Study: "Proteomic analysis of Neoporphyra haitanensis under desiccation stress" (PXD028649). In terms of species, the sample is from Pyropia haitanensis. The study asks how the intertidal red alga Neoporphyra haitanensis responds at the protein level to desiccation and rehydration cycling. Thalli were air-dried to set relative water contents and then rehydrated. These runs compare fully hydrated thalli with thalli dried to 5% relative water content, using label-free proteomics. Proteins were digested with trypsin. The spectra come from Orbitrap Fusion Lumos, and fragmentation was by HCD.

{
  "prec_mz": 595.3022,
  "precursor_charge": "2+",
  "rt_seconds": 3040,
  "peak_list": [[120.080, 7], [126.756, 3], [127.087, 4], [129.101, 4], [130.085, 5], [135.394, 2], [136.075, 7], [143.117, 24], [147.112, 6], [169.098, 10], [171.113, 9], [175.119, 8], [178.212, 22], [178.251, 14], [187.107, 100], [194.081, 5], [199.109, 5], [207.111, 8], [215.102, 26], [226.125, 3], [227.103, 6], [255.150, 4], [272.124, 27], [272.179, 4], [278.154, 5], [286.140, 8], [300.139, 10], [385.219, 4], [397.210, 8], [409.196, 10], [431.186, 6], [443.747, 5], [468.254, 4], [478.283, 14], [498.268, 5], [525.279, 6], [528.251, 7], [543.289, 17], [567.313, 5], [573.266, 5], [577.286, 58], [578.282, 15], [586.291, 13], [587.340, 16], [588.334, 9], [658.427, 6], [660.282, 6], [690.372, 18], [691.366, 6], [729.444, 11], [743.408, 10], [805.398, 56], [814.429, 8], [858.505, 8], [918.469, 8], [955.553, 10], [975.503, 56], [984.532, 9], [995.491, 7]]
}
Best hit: DVGIDLPAMMK
ID confidence: firm, 99%
Other possibilities: none found
PTMs: none
Formula: C51H88N12O16S2
Precursor mass error: +1.3 ppm
Explained intensity: 61%
Backbone bonds with an ion: 8 of 10
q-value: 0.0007
Neutral mass: 1188.590 Da
Residues the ladder does not order: D1-V2, P7-A8
Explained peaks: 147.112 (y1), 278.154 (y2), 409.196 (y3), 577.286 (y5), 690.372 (y6), 805.398 (y7), 918.469 (y8), 975.503 (y9), 215.102 (b2), 272.124 (b3), 129.101 (y1-H2O), 130.085 (y1-NH3), 187.107 (a2), 586.291 (prec-H2O²⁺), 143.117 (internal-GI-CO), 169.098 (internal-PA), 171.113 (internal-GI), 286.140 (internal-GID), 300.139 (internal-PAM), 397.210 (internal-DLPA)